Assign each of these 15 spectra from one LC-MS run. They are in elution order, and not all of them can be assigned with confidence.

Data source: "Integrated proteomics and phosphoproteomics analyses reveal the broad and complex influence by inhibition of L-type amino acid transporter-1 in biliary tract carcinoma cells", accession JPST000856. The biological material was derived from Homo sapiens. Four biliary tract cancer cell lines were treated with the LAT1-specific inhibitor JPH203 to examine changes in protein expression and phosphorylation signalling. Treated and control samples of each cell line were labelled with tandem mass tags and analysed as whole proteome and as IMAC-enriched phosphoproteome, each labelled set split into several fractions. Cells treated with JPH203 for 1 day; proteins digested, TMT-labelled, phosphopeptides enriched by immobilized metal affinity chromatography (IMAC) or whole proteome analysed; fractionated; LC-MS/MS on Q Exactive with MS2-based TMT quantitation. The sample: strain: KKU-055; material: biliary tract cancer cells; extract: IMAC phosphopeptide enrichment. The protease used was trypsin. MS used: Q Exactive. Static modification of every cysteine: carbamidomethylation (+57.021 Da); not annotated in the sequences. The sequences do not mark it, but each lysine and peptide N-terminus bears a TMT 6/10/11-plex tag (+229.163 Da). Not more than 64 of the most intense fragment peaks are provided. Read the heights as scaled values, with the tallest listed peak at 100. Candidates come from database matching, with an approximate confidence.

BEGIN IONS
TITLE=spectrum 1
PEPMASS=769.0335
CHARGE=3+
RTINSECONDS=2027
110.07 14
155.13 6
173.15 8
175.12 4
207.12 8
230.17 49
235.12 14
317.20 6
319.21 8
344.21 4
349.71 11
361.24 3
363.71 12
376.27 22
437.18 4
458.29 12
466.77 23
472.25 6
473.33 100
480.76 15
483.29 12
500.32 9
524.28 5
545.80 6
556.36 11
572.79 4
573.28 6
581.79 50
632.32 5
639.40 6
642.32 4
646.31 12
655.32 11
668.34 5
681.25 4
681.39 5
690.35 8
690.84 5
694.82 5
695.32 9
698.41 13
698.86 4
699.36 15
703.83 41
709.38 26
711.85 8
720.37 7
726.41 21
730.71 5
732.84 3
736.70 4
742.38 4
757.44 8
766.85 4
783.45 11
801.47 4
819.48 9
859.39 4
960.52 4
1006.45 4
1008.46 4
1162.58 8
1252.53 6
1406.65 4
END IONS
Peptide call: NRPEPHSDEN(deam)GS(ph)TTPK [strong, 90%]
Monoisotopic mass: 2304.0789 Da | Residues whose order the peaks leave open: P3-E4, P5-H6, G11-T14
Interpreted peaks:
110.07 → imm(H)
207.12 → internal PH-28
230.17 → whole tag
235.12 → internal PH
344.21 → b1
363.71 → b4^2+
376.27 → y1
437.18 → internal PHSD
472.25 → b6-17^2+
473.33 → y2
480.76 → b6^2+
483.29 → b2-17
500.32 → b2
524.28 → b7^2+
556.36 → y3-18
572.79 → b8-18^2+
573.28 → b8-17^2+
581.79 → b8^2+
646.31 → b9^2+
681.25 → internal PHSDEN(deam)
694.82 → b10-18^2+
695.32 → b10-17^2+
698.41 → a4
703.83 → b10^2+
709.38 → b4-17
726.41 → b4
766.85 → b12-98^2+
801.47 → y6-98
960.52 → b6
1162.58 → b8
1406.65 → b10

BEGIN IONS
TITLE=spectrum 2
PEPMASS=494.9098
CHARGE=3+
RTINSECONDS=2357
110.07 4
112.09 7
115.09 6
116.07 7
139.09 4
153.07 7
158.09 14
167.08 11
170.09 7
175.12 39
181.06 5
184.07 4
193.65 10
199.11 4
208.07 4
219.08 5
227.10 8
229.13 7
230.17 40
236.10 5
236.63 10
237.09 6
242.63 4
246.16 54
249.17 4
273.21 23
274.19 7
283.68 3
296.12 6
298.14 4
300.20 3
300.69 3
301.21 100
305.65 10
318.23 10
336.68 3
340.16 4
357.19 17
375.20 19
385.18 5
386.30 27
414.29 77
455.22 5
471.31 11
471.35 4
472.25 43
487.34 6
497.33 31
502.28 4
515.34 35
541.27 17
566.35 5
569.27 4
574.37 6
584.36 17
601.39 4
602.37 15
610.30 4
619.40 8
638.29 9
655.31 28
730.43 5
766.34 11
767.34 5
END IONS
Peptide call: AITSQNS(ph)PEAR [very strong, 99%]
Monoisotopic mass: 1481.7078 Da | Residues whose order the peaks leave open: N6-S7
Interpreted peaks:
112.09 → imm(R-17)
158.09 → y1-17
175.12 → y1
199.11 → internal PE-28
227.10 → internal PE
229.13 → y2-17
230.17 → whole tag
236.63 → y4^2+
246.16 → y2
273.21 → a1
298.14 → internal PEA
301.21 → b1
357.19 → y3-18
375.20 → y3
386.30 → a2
414.29 → b2
455.22 → y4-17
472.25 → y4
487.34 → a3
497.33 → b3-18
515.34 → b3
541.27 → y5-98
574.37 → a4
584.36 → b4-18
602.37 → b4
655.31 → y6-98
730.43 → b5

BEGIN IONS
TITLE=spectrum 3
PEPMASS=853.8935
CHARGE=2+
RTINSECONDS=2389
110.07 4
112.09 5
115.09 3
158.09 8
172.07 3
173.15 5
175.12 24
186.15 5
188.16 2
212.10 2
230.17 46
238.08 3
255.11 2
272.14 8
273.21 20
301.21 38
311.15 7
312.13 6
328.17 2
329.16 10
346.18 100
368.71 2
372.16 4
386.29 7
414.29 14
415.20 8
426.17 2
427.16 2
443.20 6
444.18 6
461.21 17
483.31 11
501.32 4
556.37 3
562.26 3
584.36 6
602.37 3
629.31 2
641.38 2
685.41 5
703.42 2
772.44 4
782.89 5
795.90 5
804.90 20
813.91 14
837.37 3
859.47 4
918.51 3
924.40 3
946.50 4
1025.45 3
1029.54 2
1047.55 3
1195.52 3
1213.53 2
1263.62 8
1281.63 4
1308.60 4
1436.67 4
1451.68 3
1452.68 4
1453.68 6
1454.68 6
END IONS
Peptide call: ALSTTSSST(ph)TN(deam)GNR [strong, 90%]
Monoisotopic mass: 1705.7723 Da | Residues whose order the peaks leave open: S6-T9, G12-N13
Interpreted peaks:
112.09 → imm(R-17)
158.09 → y1-17
172.07 → internal GN
175.12 → y1
230.17 → whole tag
272.14 → y2-17
273.21 → a1
301.21 → b1
328.17 → y3-18
329.16 → y3-17
346.18 → y3
386.29 → a2
414.29 → b2
443.20 → y4-18
444.18 → y4-17
461.21 → y4
483.31 → b3-18
501.32 → b3
562.26 → y5
584.36 → b4-18
602.37 → b4
685.41 → b5-18
703.42 → b5
772.44 → b6-18
804.90 → parent-98^2+
859.47 → b7-18
946.50 → b8-18
1047.55 → b9-98
1195.52 → y12-98
1263.62 → b11-98
1308.60 → y13-98

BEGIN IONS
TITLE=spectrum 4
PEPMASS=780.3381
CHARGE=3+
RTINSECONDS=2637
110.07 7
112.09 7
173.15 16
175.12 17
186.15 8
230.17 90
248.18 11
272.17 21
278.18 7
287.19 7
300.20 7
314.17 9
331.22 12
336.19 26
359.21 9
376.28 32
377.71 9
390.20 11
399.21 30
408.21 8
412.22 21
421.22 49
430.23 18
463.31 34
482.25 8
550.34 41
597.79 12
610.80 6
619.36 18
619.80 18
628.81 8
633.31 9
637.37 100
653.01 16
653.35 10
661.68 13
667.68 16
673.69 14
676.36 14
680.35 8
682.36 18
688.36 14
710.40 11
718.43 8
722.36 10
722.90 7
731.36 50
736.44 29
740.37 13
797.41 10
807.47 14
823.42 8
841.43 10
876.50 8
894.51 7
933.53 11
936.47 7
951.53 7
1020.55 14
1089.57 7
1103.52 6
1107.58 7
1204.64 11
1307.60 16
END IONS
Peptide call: TS(ph)RDTS(ph)PSS(ph)GSAVSSSK [weak, 50%]; else TS(ph)RDTS(ph)PS(ph)SGSAVSSSK [very weak, 15%]; else TS(ph)RDTS(ph)PSSGS(ph)AVSSSK [very weak, 5%]; else TS(ph)RDT(ph)SPSS(ph)GSAVSSSK [very weak, 5%]
Too few site-determining ions to place the modification firmly.
Interpreted peaks (best match):
112.09 → imm(R-17)
230.17 → whole tag
331.22 → b1
336.19 → b4-98^2+
376.28 → y1
463.31 → y2
550.34 → y3
619.36 → y4-18
637.37 → y4
718.43 → y5-18
736.44 → y5
807.47 → y6
876.50 → y7-18
894.51 → y7
933.53 → y8-18
951.53 → y8
1020.55 → y9-98
1107.58 → y10-98
1204.64 → y11-98

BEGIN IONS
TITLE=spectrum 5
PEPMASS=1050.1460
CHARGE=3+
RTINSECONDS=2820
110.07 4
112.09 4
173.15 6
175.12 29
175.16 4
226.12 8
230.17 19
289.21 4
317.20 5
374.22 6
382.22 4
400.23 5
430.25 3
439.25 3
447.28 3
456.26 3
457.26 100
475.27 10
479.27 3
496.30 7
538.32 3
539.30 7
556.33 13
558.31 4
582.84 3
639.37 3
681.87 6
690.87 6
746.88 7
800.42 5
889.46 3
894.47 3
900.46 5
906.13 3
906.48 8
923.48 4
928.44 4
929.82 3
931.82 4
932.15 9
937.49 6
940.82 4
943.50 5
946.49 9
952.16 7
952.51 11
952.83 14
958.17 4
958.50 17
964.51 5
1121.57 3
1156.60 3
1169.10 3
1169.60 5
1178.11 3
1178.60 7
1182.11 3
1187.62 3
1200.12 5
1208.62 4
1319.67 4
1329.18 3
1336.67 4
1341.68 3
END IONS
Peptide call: SGT(ph)PPRQGSITS(ph)PQANEQSVT(ph)PQRR [very weak, 30%]; else SGTPPRQGS(ph)ITS(ph)PQANEQSVT(ph)PQRR [very weak, 15%]; else SGTPPRQGSITS(ph)PQANEQS(ph)VT(ph)PQRR [very weak, 10%]; else SGTPPRQGSIT(ph)S(ph)PQANEQSVT(ph)PQRR [very weak, 10%]
Too few site-determining ions to place the modification firmly.
Interpreted peaks (best match):
112.09 → imm(R-17)
175.12 → y1
230.17 → whole tag
289.21 → a1
317.20 → b1
374.22 → b2
382.22 → internal PRQ
457.26 → b3-98
479.27 → internal PPRQ
538.32 → y4-18
539.30 → y4-17
556.33 → y4
639.37 → y5-98
746.88 → y13-98^2+

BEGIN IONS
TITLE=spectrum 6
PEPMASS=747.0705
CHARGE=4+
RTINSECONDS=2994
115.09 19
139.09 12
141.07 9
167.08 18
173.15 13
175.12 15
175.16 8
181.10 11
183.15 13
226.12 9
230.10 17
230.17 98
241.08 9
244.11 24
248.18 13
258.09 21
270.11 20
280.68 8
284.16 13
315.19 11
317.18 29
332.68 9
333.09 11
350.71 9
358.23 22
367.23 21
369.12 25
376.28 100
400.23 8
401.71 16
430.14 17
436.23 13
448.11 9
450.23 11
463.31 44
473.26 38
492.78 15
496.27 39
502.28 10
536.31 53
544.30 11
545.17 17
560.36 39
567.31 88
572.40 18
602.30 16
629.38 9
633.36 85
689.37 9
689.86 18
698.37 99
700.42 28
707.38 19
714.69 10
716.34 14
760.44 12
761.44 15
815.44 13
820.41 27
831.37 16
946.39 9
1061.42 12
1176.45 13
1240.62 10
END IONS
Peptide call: HEAPSS(ph)PISGQPCGDDQNAS(ph)PSK selected as M+1 [moderate, 65%]; else HEAPS(ph)SPISGQPCGDDQNAS(ph)PSK selected as M+1 [very weak, 15%]; else HEAPSSPIS(ph)GQPCGDDQNAS(ph)PSK selected as M+1 [very weak, 5%]
Too few site-determining ions to place the modification firmly.
Interpreted peaks (best match):
230.17 → whole tag
280.68 → y3^2+
284.16 → b3^2+
315.19 → y4-98^2+
332.68 → b4^2+
333.09 → internal CGD
350.71 → y5-98^2+
367.23 → b1
376.28 → y1
430.14 → internal PCGD
448.11 → internal CGDD
463.31 → y2
496.27 → b2
545.17 → internal PCGDD
560.36 → y3
567.31 → b3
629.38 → y4-98
700.42 → y5-98
820.41 → b6-98

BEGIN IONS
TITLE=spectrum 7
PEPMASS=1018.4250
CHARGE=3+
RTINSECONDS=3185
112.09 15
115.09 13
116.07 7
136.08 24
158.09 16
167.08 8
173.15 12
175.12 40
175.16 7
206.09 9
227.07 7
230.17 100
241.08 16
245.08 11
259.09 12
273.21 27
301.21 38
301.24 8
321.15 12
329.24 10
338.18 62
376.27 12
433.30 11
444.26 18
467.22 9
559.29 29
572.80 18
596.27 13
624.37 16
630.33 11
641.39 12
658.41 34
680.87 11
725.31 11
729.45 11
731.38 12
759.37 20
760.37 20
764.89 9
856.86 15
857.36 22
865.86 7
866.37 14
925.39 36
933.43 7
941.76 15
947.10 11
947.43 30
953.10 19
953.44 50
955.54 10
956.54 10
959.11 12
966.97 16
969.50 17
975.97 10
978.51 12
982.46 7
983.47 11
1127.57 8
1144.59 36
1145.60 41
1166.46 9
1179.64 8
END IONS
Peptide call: APSRPYQDT(ph)RGSYGS(ph)DAEEEEYR selected as M+1 [very weak, 30%]; else APSRPYQDTRGS(ph)YGS(ph)DAEEEEYR selected as M+1 [very weak, 20%]; else APSRPYQDTRGSY(ph)GS(ph)DAEEEEYR selected as M+1 [very weak, 20%]; else APSRPYQDTRGS(ph)Y(ph)GSDAEEEEYR selected as M+1 [very weak, 5%]
Too few site-determining ions to place the modification firmly.
Interpreted peaks (best match):
112.09 → imm(R-17)
136.08 → imm(Y)
158.09 → y1-17
175.12 → y1
230.17 → whole tag
273.21 → a1
301.21 → b1
321.15 → y2-17
338.18 → y2
467.22 → y3
572.80 → b8^2+
596.27 → y4
624.37 → b4-17
641.39 → b4
725.31 → y5
925.39 → y7
1127.57 → b8-17
1144.59 → b8
1145.60 → b8 isotope
1166.46 → y10-98

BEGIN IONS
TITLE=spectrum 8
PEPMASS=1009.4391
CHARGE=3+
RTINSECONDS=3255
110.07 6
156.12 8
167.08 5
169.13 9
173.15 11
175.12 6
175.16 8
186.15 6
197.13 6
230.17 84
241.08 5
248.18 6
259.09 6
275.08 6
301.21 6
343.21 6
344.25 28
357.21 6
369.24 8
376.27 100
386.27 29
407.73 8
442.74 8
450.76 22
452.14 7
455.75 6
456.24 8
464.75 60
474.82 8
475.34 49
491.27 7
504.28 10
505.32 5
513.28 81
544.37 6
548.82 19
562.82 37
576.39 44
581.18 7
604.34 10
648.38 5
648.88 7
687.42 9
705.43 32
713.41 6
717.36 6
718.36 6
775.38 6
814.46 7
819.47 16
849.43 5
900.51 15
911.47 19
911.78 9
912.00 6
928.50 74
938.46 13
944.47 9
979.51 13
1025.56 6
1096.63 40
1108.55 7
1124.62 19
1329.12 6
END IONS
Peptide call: RPTETNPVT(ph)SNS(ph)DEECNETVK selected as M+1 [weak, 40%]; else RPTETNPVT(ph)S(ph)N(deam)SDEECNETVK [very weak, 30%]; else RPTETNPVT(ph)S(ph)NSDEECNETVK selected as M+1 [very weak, 20%]; else RPTETNPVTS(ph)NS(ph)DEECNETVK selected as M+1 [very weak, 10%]
Interpreted peaks (best match):
169.13 → internal PV-28
197.13 → internal PV
230.17 → whole tag
241.08 → internal EE-18
259.09 → internal EE
275.08 → internal CN
357.21 → b4^2+
376.27 → y1
386.27 → b1
407.73 → b5^2+
455.75 → b6-18^2+
456.24 → b6-17^2+
464.75 → b6^2+
475.34 → y2
504.28 → b7-18^2+
513.28 → b7^2+
562.82 → b8^2+
576.39 → y3
604.34 → b9-98^2+
687.42 → y4-18
705.43 → y4
713.41 → b4
814.46 → b5
819.47 → y5
900.51 → a6
928.50 → b6
979.51 → y6
1025.56 → b7
1096.63 → a8
1108.55 → y7
1124.62 → b8

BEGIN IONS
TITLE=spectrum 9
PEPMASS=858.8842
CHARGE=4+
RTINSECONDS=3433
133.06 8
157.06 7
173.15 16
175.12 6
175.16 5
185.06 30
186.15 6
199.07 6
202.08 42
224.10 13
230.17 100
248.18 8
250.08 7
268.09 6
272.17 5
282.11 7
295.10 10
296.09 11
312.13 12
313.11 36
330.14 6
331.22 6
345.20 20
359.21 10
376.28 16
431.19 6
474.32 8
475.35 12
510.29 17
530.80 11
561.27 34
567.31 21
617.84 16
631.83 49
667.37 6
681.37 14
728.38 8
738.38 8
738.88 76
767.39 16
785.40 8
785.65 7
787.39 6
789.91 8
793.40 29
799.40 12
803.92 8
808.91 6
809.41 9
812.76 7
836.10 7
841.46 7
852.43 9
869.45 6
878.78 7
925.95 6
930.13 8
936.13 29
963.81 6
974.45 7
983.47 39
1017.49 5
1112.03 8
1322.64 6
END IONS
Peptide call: ESDTKNEVN(deam)GTSEDIKS(ph)EGDT(ph)QSN [strong, 90%]
Monoisotopic mass: 3431.5111 Da | Residues whose order the peaks leave open: S2-D3, T4-K5, T11-E13, I15-K16, S17-S23
Interpreted peaks:
133.06 → y1
202.08 → y2-18
230.17 → whole tag
330.14 → y3-18
331.22 → a1
359.21 → b1
431.19 → y4-98
510.29 → b5^2+
561.27 → b3
567.31 → b6^2+
631.83 → b7^2+
681.37 → b8^2+
738.88 → b9^2+
767.39 → b10^2+
808.91 → b11-18^2+
809.41 → b11-18^2+ isotope
812.76 → b16^3+
852.43 → b12-18^2+
925.95 → b13^2+
974.45 → b14-18^2+
983.47 → b14^2+

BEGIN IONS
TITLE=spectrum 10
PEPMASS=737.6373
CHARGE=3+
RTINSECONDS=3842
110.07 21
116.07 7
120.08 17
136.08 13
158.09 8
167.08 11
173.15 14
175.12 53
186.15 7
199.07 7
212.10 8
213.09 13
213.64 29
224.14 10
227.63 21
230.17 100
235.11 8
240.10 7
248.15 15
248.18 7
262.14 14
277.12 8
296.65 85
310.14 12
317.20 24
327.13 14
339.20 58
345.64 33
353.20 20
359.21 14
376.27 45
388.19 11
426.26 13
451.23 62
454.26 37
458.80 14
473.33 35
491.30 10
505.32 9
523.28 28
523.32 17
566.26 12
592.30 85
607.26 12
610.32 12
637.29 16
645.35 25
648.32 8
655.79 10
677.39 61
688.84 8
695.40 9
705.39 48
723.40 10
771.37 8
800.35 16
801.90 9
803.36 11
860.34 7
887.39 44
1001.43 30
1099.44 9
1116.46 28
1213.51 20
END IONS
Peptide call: SHS(ph)S(ph)LPPN(deam)NSYADFER [moderate, 80%]; else SHS(ph)S(ph)LPPNN(deam)SYADFER [very weak, 10%]
Interpreted peaks (best match):
110.07 → imm(H)
120.08 → imm(F)
136.08 → imm(Y)
158.09 → y1-17
175.12 → y1
227.63 → b2^2+
230.17 → whole tag
262.14 → b3-98^2+
310.14 → internal PPN(deam)
317.20 → b1
327.13 → internal PN(deam)N
345.64 → b4-98^2+
426.26 → a2
451.23 → y3
454.26 → b2
523.28 → b3-98
566.26 → y4
607.26 → y10^2+
637.29 → y5
655.79 → y11^2+
800.35 → y6
803.36 → b5-98
887.39 → y7
1001.43 → y8
1099.44 → y9-17
1116.46 → y9
1213.51 → y10

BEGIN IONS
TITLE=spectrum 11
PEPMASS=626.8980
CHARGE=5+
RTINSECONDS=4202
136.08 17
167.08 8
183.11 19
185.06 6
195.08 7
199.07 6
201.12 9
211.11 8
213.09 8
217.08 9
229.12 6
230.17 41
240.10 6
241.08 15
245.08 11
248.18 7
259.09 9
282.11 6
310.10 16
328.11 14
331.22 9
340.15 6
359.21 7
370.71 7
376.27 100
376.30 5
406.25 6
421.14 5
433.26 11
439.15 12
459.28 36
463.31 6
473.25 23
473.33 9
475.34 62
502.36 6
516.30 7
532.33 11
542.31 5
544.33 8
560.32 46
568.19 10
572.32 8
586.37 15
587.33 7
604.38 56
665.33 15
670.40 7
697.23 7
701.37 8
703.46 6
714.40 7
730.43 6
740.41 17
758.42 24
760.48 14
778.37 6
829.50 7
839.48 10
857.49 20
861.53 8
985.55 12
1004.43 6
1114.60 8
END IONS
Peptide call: TQTPTVQEES(ph)EEEEVDETGVEVK [strong, 95%]
Monoisotopic mass: 3129.4532 Da | Residues whose order the peaks leave open: P4-T5, E9-E17
Interpreted peaks:
183.11 → internal TV-18
201.12 → internal TV
211.11 → internal EV-18
217.08 → internal DE-28
229.12 → internal EV
230.17 → whole tag
241.08 → internal EE-18
245.08 → internal DE
259.09 → internal EE
331.22 → b1
376.27 → y1
459.28 → b2
475.34 → y2
532.33 → a3
542.31 → b3-18
560.32 → b3
586.37 → y3-18
604.38 → y3
703.46 → y4
730.43 → a5
740.41 → b5-18
758.42 → b5
760.48 → y5
829.50 → a6
839.48 → b6-18
857.49 → b6
861.53 → y6
985.55 → b7
1114.60 → b8

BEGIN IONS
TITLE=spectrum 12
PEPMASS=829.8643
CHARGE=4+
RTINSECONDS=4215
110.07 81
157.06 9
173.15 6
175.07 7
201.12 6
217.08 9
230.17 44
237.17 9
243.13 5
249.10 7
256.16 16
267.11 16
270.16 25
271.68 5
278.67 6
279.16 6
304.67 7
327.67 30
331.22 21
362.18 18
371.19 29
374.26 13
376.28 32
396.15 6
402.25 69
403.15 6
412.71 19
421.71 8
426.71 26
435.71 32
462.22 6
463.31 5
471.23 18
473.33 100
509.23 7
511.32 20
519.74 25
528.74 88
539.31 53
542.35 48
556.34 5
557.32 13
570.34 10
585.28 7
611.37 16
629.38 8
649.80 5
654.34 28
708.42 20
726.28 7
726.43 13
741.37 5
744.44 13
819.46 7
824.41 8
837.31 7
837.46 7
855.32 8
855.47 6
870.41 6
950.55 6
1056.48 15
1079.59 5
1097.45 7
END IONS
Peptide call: TAHN(deam)S(ph)EADLEESFNEHELEPS(ph)SPK [strong, 85%]
Monoisotopic mass: 3315.4263 Da | Residues whose order the peaks leave open: S5-E19, P20-S22
Interpreted peaks:
110.07 → imm(H)
217.08 → internal ES
230.17 → whole tag
237.17 → y2^2+
243.13 → internal LE
249.10 → internal EH-18
267.11 → internal EH
270.16 → b3^2+
271.68 → y3-18^2+
327.67 → b4^2+
331.22 → b1
362.18 → b5-98^2+
374.26 → a2
376.28 → y1
396.15 → internal EHE
402.25 → b2
412.71 → y5^2+
426.71 → b6-98^2+
462.22 → b7-98^2+
473.33 → y2
509.23 → internal EHEL
511.32 → a3
519.74 → b8-98^2+
539.31 → b3
542.35 → y3-18
629.38 → y4-98
654.34 → b4
726.43 → y5-98
824.41 → y5
855.47 → y6-98

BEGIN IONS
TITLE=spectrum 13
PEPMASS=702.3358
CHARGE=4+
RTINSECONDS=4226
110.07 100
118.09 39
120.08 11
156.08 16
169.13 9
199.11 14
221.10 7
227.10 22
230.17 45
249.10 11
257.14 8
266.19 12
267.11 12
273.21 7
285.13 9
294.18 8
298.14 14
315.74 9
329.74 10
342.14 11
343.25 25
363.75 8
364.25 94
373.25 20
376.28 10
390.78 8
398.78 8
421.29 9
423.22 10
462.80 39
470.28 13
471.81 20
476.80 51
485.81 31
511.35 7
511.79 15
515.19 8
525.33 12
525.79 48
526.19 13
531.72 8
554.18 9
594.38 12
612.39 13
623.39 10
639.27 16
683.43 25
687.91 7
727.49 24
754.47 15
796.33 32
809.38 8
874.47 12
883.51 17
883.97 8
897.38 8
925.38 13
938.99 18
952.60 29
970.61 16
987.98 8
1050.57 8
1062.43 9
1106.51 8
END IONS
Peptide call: AKS(ph)PQPPVEEEDEHFDDTVV [strong, 90%]
Monoisotopic mass: 2805.3152 Da | Residues whose order the peaks leave open: A1-K2, S3-Q5, P6-E13, H14-V19
Interpreted peaks:
110.07 → imm(H)
118.09 → y1
120.08 → imm(F)
230.17 → whole tag
249.10 → internal EH-18
257.14 → internal HF-28
267.11 → internal EH
273.21 → a1
285.13 → internal HF
294.18 → internal PPV
329.74 → b2^2+
364.25 → b3-98^2+
423.22 → internal PPVE
476.80 → b5-98^2+
515.19 → internal HFDD
525.33 → b6-98^2+
525.79 → b5^2+
623.39 → b8-98^2+
687.91 → b9-98^2+
727.49 → b3-98
874.47 → b12-98^2+
938.99 → b13-98^2+
952.60 → b5-98
987.98 → b13^2+
1050.57 → b5

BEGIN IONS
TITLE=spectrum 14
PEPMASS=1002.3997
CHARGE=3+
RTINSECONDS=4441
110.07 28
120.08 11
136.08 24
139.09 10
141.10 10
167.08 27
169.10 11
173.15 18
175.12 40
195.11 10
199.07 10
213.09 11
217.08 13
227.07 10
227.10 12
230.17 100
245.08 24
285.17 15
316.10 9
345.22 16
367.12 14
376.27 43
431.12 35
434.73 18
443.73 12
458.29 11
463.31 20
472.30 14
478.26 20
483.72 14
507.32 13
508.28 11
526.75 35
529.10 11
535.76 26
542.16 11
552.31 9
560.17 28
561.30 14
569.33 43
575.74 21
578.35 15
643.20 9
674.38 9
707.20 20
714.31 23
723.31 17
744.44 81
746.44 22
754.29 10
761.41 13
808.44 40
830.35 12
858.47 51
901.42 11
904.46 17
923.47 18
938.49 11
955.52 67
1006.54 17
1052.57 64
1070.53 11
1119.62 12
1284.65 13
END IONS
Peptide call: NRS(ph)PSDSDMEDY(ph)S(ph)PPPSLSEVAR [weak, 60%]; else NRS(ph)PSDS(ph)DMEDYS(ph)PPPSLSEVAR [weak, 40%]
Too few site-determining ions to place the modification firmly.
Interpreted peaks (best match):
136.08 → imm(Y)
175.12 → y1
230.17 → whole tag
285.17 → b3-98^2+
345.22 → y3
434.73 → b6-98^2+
478.26 → y9^2+
483.72 → b6^2+
535.76 → b8-98^2+
561.30 → y5
569.33 → b3-98
575.74 → b8-18^2+
674.38 → y6
723.31 → b11-98^2+
761.41 → y7
858.47 → y8
938.49 → y9-17
955.52 → y9
1052.57 → y10

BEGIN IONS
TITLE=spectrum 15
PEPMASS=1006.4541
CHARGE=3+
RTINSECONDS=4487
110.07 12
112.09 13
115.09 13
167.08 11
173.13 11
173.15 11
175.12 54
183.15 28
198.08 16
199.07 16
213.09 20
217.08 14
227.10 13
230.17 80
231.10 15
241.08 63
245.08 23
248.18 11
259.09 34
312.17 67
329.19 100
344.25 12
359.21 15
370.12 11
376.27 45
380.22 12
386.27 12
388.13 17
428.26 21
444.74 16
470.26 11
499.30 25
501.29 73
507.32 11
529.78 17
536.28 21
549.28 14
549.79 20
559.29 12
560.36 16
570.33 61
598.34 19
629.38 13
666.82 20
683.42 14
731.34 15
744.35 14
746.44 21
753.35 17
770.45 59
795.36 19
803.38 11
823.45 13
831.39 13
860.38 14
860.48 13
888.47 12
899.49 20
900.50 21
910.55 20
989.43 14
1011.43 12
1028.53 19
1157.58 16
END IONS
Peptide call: RIMEETS(ph)GMEEEEEEESIAAVPGR [moderate, 65%]; else RIMEET(ph)SGMEEEEEEESIAAVPGR [very weak, 30%]
Too few site-determining ions to place the modification firmly.
Interpreted peaks (best match):
112.09 → imm(R-17)
175.12 → y1
230.17 → whole tag
312.17 → y3-17
329.19 → y3
370.12 → internal EEE-18
380.22 → b4^2+
386.27 → b1
388.13 → internal EEE
428.26 → y4
444.74 → b5^2+
499.30 → y5
529.78 → b7-98^2+
570.33 → y6
683.42 → y7
770.45 → y8
860.48 → a5
888.47 → b5
899.49 → y9
900.50 → y9 isotope
1028.53 → y10
1157.58 → y11